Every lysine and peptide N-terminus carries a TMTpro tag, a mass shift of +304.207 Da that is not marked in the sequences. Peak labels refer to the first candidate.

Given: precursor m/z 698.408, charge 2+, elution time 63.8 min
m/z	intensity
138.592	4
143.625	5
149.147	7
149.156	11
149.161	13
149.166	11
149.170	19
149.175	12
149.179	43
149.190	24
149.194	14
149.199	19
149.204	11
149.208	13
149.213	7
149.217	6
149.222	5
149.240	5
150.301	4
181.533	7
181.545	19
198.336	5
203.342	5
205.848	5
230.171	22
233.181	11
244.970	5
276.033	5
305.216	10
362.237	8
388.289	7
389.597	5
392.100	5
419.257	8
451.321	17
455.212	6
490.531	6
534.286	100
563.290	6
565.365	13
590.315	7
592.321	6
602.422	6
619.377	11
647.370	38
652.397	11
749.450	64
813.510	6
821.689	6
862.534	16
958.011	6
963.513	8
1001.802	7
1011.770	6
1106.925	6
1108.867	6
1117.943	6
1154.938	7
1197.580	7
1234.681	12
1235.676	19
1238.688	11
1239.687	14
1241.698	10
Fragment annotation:
305.22 tag ion
362.24 b1
419.26 b2
451.32 y1
534.29 b3
565.37 y2
619.38 a4
647.37 b4
652.40 y3
749.45 y4
862.53 y5
Peptide matches:
#1 GGDLPSNK (99%)
Modifications: only the fixed ones | Formula: C48[13C]14H104N12[15N]4O19 | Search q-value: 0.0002 | Protein's organism: Mus musculus | Precursor neutral mass: 1394.801 Da | Order not fixed by the main ion series: none

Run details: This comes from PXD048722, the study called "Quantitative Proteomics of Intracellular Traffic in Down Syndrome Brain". The sample is from Mus musculus. Enzymatic digestion was performed using trypsin. The spectra were recorded on Orbitrap Fusion.